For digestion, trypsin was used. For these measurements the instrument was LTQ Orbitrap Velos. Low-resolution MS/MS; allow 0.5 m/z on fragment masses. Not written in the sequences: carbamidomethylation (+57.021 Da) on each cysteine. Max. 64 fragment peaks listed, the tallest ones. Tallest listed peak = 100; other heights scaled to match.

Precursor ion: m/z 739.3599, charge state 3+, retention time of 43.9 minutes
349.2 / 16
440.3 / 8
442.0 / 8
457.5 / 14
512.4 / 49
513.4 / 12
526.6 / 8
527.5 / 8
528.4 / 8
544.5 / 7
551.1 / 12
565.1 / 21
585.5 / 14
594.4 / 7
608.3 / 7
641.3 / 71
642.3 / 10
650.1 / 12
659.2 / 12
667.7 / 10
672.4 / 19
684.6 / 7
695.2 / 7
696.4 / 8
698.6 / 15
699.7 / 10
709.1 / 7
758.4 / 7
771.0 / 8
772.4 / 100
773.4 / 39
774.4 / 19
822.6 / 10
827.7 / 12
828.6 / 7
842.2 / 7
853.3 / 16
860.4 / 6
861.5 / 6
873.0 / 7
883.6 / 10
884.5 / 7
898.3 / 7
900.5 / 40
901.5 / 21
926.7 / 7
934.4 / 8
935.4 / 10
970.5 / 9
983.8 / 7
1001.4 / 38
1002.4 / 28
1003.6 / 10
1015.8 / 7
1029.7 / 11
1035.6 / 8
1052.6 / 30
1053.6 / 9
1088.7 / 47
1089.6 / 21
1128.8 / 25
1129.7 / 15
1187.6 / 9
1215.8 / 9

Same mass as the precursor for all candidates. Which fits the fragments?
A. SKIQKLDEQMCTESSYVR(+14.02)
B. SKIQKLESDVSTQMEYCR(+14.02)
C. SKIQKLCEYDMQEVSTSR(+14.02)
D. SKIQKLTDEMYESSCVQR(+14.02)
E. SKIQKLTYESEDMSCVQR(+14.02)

Answer: B
Ion matches (b and y): 6 for A, 23 for B, 5 for C, 7 for D and 6 for E.

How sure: 0.85
Interpreted peaks:
349.2  y2
512.4  y3
641.3  y4
772.4  y5
900.5  y6
1088.7  y8
1187.6  y9
594.4  y9^2
1001.4  y16^2
457.5  b4
585.5  b5
698.6  b6
827.7  b7
1029.7  b9
1128.8  b10
565.1  b10^2
1215.8  b11
659.2  b12^2
853.3  b15^2
934.4  b16^2
440.3  b4-17
650.1  b12-18^2
513.4  y3 isotope
642.3  y4 isotope
773.4  y5 isotope
828.6  b7 isotope
901.5  y6 isotope
1089.6  y8 isotope
1129.7  b10 isotope